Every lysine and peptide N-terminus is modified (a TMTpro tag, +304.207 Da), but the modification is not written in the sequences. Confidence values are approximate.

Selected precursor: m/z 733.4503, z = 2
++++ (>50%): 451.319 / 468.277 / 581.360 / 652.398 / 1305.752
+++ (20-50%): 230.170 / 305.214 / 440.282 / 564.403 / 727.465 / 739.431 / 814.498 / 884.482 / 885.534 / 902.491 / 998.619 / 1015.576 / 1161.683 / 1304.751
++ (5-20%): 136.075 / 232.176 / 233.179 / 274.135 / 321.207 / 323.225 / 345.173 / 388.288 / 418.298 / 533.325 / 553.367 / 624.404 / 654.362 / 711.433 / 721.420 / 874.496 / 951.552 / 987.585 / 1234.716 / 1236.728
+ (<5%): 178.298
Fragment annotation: 451.319 (y1); 564.403 (y2); 727.465 (y3); 814.498 (y4); 885.534 (y5); 998.619 (y6); 468.277 (b1); 581.360 (b2); 652.398 (b3); 739.431 (b4); 902.491 (b5); 1015.576 (b6); 721.420 (b4-18); 884.482 (b5-18); 440.282 (a1); 553.367 (a2); 624.404 (a3); 711.433 (a4); 874.496 (a5); 987.585 (a6); 136.075 (Imm-Y); 305.214 (whole tag)
Match: YLASYLK
Confidence in the match: confident
Calculated monoisotopic mass: 1464.8837 Da | Error: +1.6 ppm | Matched intensity: 72% | Backbone bonds with an ion: 6 of 6 | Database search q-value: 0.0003 | Order taken from the database: none

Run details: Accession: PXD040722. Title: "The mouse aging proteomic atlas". Source species: Mus musculus. Experimental condition: strain: C57BL/6J; genotype: wild type; mixed in run: ages 6, 15, 24 and 30 months. The peptides come from proteins digested with trypsin. The experiment used Orbitrap Fusion Lumos as its mass spectrometer.